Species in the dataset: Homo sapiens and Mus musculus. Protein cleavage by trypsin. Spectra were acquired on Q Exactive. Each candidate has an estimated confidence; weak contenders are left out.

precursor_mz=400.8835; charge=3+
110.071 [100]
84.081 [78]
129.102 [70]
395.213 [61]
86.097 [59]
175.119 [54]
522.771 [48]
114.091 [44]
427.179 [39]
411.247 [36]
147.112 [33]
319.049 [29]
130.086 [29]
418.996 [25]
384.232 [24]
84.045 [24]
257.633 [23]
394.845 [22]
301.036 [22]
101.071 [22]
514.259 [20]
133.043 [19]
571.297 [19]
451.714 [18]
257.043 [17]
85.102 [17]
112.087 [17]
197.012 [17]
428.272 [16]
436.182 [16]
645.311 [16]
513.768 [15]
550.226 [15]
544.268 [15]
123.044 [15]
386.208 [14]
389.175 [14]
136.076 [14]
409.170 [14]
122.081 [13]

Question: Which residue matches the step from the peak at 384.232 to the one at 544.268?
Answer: It works out to 160.036, which fits cysteine (C) with carbamidomethylation (residue mass 160.031).

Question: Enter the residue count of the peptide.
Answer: The peptide is 10 residues long.

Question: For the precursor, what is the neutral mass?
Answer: The value is 1199.629 Da, the product of (m/z − 1.00728) and 3.

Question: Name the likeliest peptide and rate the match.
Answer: RGVAC[Carbamidomethyl]TQPRR
Reliability: 99%
Not ruled out: none

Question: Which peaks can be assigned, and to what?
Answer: y1 +R (175.12); y3 +PR (428.27); y9 2+ (522.77); b4 (384.23); b5 +C[Carbamidomethyl] (544.27); b6 +T (645.31); b9 2+ +QPR (513.77); y3-NH3 (411.25); y9-NH3 2+ (514.26); precursor-NH3 3+ (395.21); immonium Q-NH3 (84.05); immonium Q (101.07); immonium R-NH3 (112.09); immonium C(cam) (133.04)